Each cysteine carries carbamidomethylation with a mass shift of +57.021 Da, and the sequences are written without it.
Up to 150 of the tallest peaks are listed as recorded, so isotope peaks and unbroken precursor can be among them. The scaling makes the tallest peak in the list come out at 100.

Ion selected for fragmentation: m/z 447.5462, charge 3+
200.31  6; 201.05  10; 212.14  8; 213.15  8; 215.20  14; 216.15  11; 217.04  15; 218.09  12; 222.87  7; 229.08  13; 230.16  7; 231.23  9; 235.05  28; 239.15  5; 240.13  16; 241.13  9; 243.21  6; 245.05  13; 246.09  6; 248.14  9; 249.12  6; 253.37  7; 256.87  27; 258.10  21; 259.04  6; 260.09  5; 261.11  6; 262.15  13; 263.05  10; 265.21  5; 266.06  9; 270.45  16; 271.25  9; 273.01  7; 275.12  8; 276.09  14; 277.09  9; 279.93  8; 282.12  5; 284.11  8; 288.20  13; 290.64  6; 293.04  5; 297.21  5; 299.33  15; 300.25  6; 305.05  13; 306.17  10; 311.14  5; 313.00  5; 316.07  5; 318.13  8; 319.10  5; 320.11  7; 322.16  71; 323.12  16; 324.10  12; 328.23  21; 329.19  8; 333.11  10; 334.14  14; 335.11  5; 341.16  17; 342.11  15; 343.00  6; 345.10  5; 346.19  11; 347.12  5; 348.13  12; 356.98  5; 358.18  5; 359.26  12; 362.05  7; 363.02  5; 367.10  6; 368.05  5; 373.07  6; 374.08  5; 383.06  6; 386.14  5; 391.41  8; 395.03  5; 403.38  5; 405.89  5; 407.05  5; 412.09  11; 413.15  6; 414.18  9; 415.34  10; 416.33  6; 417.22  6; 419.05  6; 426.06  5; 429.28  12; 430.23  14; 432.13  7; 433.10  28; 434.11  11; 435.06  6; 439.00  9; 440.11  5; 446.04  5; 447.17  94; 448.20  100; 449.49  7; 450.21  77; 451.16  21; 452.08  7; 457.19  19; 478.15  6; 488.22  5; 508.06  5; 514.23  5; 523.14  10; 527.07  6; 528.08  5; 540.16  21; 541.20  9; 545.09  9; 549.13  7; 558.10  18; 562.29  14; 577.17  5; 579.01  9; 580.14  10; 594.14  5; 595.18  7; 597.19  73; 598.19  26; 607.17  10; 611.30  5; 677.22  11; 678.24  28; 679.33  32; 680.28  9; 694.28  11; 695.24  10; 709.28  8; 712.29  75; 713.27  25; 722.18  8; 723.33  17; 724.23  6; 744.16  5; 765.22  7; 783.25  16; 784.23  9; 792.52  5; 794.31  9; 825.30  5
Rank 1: AQQETADFQFR (99%)
Elemental formula: C58H85N17O20
Explained intensity: 23%
Cleavages seen: 7 of 10
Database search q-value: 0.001
Measured neutral mass: 1339.617 Da
Stretches of unproven order: A1-Q3, F10-R11
Ion assignments:
y2: 322.16
b3: 328.23
y3: 450.21
y3 isotope: 451.16
b4: 457.19
y4: 597.19
y4 isotope: 598.19
y5: 712.29
y5 isotope: 713.27
b7: 744.16
y6: 783.25
y6 isotope: 784.23

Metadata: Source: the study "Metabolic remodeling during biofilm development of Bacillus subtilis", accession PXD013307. The biological material was derived from Bacillus subtilis subsp. subtilis NCIB 3610 = ATCC 6051 = DSM 10. Sample conditions: strain: NCIB 3610; material: pellicle biofilm cells; time: 32 h. The peptides result from digestion with trypsin. Ions fragmented via HCD. The fragment scans are low resolution (about ±0.5 m/z).